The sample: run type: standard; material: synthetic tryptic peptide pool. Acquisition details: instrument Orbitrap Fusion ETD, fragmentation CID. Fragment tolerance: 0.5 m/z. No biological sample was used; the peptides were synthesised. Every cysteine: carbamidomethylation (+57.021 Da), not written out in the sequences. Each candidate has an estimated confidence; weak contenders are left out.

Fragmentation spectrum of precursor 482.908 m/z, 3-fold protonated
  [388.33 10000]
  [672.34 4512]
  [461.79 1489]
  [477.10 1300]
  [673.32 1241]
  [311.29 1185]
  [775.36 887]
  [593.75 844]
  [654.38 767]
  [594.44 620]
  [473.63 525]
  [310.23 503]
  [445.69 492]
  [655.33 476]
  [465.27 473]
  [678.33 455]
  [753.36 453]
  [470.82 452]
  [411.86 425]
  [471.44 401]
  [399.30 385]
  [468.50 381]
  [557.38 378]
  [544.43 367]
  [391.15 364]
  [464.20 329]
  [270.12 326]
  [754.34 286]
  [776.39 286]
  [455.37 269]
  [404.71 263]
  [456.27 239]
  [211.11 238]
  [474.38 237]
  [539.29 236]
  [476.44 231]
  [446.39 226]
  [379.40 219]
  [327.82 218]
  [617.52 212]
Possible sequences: {"RLEGTDPGT[Dehydrated]FSER": "55%", "RLEGTDPGTFS[Dehydrated]ER": "15%", "RLEGTDPGTFSE[Dehydrated]R": "10%"}
Localization is not certain.
Peaks accounted for, assuming the first:
- y5(2+), 311.29
- y7(2+), 388.33
- y3, 391.15
- b3, 399.30
- y8(2+), 445.69
- b9(2+), 455.37
- prec-H2O(3+), 477.10
- b5-H2O, 539.29
- b5, 557.38
- b6, 672.34
- b6 isotope, 673.32
- y6, 678.33
- y7, 775.36
- y7 isotope, 776.39